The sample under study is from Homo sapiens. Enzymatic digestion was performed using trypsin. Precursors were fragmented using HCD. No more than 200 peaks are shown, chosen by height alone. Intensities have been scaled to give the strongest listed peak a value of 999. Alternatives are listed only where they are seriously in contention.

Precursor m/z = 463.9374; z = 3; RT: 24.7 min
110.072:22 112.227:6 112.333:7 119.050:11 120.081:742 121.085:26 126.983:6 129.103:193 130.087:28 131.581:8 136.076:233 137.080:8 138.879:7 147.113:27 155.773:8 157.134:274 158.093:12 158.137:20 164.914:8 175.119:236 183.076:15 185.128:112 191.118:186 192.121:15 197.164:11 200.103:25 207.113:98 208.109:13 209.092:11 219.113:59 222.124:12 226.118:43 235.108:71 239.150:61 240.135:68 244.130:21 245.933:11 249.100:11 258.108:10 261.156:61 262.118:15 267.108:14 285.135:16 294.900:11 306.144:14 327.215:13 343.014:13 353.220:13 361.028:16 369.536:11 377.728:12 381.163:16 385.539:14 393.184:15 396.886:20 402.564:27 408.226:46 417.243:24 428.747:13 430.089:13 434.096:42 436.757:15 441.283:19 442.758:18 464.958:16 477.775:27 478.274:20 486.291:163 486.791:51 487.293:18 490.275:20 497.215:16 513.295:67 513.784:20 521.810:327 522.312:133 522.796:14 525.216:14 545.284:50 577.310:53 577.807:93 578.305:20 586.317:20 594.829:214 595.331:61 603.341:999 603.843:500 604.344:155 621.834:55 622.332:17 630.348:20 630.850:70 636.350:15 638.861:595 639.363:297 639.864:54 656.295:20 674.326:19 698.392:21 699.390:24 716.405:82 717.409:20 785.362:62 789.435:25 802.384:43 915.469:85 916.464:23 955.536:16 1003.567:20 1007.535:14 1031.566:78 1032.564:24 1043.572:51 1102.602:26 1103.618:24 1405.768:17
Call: LAYAVRGNKLER
Certainty: 0.99
PTMs: none | Chemical formula: C61H104N20O17 | Calculated mass: 1388.7888 Da | Mass error: +1.1 ppm | Matched intensity: 62% | Backbone bonds with an ion: 8 of 11 | Neutral mass: 1388.790 Da
Ions assigned:
ion	m/z
imm Y	136.08
imm Y 13C	137.08
a2	157.13
y1-NH3	158.09
a2 13C	158.14
y1	175.12
b2	185.13
int AY-CO	207.11
int AY	235.11
int AYA	306.14
int AVR	327.22
y10+++	402.56
y3	417.24
y7++	436.76
y8-NH3++	477.78
y8-NH3++ 13C	478.27
y8++	486.29
y8++ 13C	486.79
y8++ 13C2	487.29
int YAVR	490.28
y9-NH3++	513.30
y9++	521.81
y9++ 13C	522.31
y10-NH3++	594.83
y10-NH3++ 13C	595.33
y10++	603.34
y10++ 13C	603.84
y10++ 13C2	604.34
y11-NH3++	630.35
y11++	638.86
y11++ 13C	639.36
y11++ 13C2	639.86
y6-H2O	698.39
y6	716.41
y6 13C	717.41